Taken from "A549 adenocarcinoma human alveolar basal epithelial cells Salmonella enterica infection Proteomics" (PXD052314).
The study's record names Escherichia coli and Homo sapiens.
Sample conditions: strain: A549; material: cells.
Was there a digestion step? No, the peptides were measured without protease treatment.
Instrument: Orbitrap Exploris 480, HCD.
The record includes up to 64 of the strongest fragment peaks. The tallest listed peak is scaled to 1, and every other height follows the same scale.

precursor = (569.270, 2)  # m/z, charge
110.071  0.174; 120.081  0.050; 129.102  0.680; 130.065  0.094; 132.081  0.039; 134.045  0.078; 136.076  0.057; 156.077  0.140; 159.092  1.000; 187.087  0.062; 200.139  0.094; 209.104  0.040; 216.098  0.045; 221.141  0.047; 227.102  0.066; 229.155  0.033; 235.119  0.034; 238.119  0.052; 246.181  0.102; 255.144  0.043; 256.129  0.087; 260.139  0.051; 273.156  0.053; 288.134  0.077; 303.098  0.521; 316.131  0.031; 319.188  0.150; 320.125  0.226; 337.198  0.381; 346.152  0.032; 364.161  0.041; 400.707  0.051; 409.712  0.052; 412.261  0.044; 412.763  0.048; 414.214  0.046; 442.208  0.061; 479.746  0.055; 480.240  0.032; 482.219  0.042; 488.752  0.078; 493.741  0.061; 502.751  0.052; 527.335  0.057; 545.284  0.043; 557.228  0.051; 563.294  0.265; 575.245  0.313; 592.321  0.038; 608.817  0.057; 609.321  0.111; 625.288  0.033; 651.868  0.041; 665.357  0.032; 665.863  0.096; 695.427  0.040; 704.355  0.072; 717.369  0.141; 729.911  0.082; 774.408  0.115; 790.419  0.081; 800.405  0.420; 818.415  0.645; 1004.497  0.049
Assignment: KAHPEPGTWD
How sure: confident, 99%
Other candidates: nothing close
Order taken from the database: K1-A2, P4-E5, P6-G7
Fragment annotation:
110.071  0.174 (immonium H); 120.081  0.050 (?); 129.102  0.680 (?); 130.065  0.094 (?); 132.081  0.039 (?); 134.045  0.078 (y1); 136.076  0.057 (?); 156.077  0.140 (?); 159.092  1.000 (immonium W); 187.087  0.062 (?); 200.139  0.094 (b2); 209.104  0.040 (internal AH); 216.098  0.045 (?); 221.141  0.047 (?); 227.102  0.066 (internal PE); 229.155  0.033 (?); 235.119  0.034 (internal HP); 238.119  0.052 (internal PGT-H2O); 246.181  0.102 (?); 255.144  0.043 (?); 256.129  0.087 (internal PGT); 260.139  0.051 (internal TW-CO); 273.156  0.053 (?); 288.134  0.077 (internal TW); 303.098  0.521 (?); 316.131  0.031 (?); 319.188  0.150 (b3-H2O); 320.125  0.226 (y2); 337.198  0.381 (b3); 346.152  0.032 (internal HPE-H2O); 364.161  0.041 (internal HPE); 400.707  0.051 (b8-H2O 2+); 409.712  0.052 (b8 2+); 412.261  0.044 (?); 412.763  0.048 (?); 414.214  0.046 (?); 442.208  0.061 (internal PGTW); 479.746  0.055 (?); 480.240  0.032 (?); 482.219  0.042 (?); 488.752  0.078 (?); 493.741  0.061 (b9-H2O 2+); 502.751  0.052 (b9 2+); 527.335  0.057 (?); 545.284  0.043 (b5-H2O); 557.228  0.051 (?); 563.294  0.265 (b5); 575.245  0.313 (y5); 592.321  0.038 (?); 608.817  0.057 (?); 609.321  0.111 (?); 625.288  0.033 (?); 651.868  0.041 (?); 665.357  0.032 (?); 665.863  0.096 (?); 695.427  0.040 (?); 704.355  0.072 (?); 717.369  0.141 (b7); 729.911  0.082 (?); 774.408  0.115 (?); 790.419  0.081 (a8); 800.405  0.420 (b8-H2O); 818.415  0.645 (b8); 1004.497  0.049 (b9)